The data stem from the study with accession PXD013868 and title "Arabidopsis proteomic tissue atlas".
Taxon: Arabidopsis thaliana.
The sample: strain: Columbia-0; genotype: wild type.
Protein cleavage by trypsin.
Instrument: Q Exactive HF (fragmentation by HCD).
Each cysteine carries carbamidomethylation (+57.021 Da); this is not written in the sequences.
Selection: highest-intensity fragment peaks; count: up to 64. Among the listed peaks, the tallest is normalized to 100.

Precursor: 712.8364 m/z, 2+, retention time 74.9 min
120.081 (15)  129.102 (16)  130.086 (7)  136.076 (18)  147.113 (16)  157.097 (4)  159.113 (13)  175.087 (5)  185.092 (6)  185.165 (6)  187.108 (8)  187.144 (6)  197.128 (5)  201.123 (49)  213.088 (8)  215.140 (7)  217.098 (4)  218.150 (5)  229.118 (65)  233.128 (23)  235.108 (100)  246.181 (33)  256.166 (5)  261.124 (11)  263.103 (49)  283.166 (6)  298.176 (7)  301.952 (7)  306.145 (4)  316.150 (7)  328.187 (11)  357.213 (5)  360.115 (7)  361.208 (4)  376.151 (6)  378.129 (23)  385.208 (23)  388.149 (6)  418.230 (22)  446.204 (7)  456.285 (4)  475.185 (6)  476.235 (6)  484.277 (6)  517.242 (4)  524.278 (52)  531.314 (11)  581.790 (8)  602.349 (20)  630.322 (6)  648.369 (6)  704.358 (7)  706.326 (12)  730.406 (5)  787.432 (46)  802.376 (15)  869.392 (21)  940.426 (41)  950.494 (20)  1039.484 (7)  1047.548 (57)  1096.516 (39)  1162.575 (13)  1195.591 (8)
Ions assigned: 120.081 F immonium | 129.102 y1-H2O | 130.086 y1-NH3 | 136.076 Y immonium | 147.113 y1 | 185.092 internal DP-CO | 213.088 internal DP | 233.128 internal PY-CO | 235.108 a2 | 246.181 y2 | 261.124 internal PY | 263.103 b2 | 360.115 b3-H2O | 361.208 y3 | 376.151 internal DPY | 378.129 b3 | 418.230 y4 | 446.204 internal PYGQ | 475.185 b4 | 517.242 internal PYGQA | 524.278 y10++ | 531.314 y5 | 581.790 y11++ | 602.349 y6 | 630.322 internal PYGQAI | 730.406 y7 | 787.432 y8 | 950.494 y9 | 1047.548 y10 | 1162.575 y11
Peptide: DFDPYGQAIGDVK (99%)
Modified residues: none | Chemical formula: C64H93N15O22 | Precursor mass error: -2.6 ppm | Backbone bonds with an ion: 11 of 12 | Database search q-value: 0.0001 | Stretches of unproven order: D1-F2
Another precursor seems to contribute: DLVGVAYTEEEAK, charge 2, m/z 712.35; its peaks: 218.150 y2 | 229.118 b2 | 328.187 b3 | 385.208 b4 | 476.235 y4 | 484.277 b5 | 706.326 y6 | 869.392 y7 | 940.426 y8 | 1096.516 y10 | 1195.591 y11